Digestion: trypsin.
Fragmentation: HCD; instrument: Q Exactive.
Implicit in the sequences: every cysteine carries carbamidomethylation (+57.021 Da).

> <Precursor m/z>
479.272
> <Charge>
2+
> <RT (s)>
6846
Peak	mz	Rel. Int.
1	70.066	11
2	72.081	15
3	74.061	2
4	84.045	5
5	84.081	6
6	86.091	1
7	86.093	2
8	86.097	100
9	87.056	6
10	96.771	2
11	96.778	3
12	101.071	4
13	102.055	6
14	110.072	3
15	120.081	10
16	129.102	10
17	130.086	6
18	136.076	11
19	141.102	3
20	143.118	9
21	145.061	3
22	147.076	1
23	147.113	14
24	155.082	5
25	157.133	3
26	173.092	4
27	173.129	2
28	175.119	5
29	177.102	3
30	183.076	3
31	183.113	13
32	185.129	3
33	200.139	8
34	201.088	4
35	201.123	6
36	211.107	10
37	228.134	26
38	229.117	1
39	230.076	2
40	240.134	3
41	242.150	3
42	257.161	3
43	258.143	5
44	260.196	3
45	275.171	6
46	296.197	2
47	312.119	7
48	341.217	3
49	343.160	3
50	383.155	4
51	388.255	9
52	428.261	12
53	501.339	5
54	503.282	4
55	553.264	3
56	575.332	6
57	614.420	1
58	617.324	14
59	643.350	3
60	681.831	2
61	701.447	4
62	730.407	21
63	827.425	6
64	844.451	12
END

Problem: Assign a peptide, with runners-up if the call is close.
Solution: {"LNLNDLQK": "almost certain"}

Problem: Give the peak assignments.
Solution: immonium L/I at 86.097, b2 at 228.134, y6 at 730.407, y1 at 147.113, y5 at 617.324, y7 at 844.451, y1-H2O at 129.102, b2-NH3 at 211.107, y3 at 388.255, a2 at 200.139, y2 at 275.171, int. DL-CO at 201.123, immonium K-NH3 at 84.081, y1-NH3 at 130.086, immonium N at 87.056, y7-NH3 at 827.425, y2-NH3 at 258.143, immonium Q-NH3 at 84.045, immonium Q at 101.071, y4 at 503.282, y2-H2O at 257.161, int. LND at 343.160, int. LQ at 242.150, b5-NH3 at 553.264, b3 at 341.217, int. ND at 230.076, int. DL at 229.117